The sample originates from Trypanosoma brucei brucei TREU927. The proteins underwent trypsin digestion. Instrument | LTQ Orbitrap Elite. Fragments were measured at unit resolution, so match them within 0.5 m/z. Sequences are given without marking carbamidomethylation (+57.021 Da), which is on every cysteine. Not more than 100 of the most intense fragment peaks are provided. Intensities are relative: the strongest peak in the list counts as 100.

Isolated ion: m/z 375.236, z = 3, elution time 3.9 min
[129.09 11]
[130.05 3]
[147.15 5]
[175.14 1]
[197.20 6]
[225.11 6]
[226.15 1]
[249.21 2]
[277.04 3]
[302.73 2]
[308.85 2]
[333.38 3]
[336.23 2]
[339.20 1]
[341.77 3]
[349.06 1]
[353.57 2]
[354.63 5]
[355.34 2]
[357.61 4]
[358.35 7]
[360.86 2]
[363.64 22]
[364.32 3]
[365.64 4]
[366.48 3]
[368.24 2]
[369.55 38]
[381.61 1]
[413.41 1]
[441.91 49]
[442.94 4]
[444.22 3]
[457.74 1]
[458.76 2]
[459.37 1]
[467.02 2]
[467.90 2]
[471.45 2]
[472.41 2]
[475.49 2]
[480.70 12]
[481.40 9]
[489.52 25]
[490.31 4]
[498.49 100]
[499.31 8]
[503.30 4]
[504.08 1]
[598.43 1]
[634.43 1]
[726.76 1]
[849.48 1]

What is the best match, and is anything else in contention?
KLGVQRPPTK (almost certain)

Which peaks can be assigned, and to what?
147.15 -> y1 | 363.64 -> y6(2+) | 441.91 -> y8(2+) | 498.49 -> y9(2+) | 341.77 -> b6(2+) | 129.09 -> y1-H2O | 225.11 -> b2-NH3 | 480.70 -> b9-H2O(2+) or b9-NH3(2+) | 489.52 -> b9(2+) or y9-H2O(2+) | 369.55 -> parent-H2O(3+)

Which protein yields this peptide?
Uncharacterized protein (Tb10.61.0190, Q387Q6), residues 498 to 507.

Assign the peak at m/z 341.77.
m/z 341.77: b6(2+), the first 6 residues (KLGVQR), charge 2+.

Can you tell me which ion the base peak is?
The ion y9(2+) accounts for m/z 498.49: the last 9 residues (LGVQRPPTK), charge 2+.

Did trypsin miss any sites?
The missed-cleavage count is 1, with no cut after K1.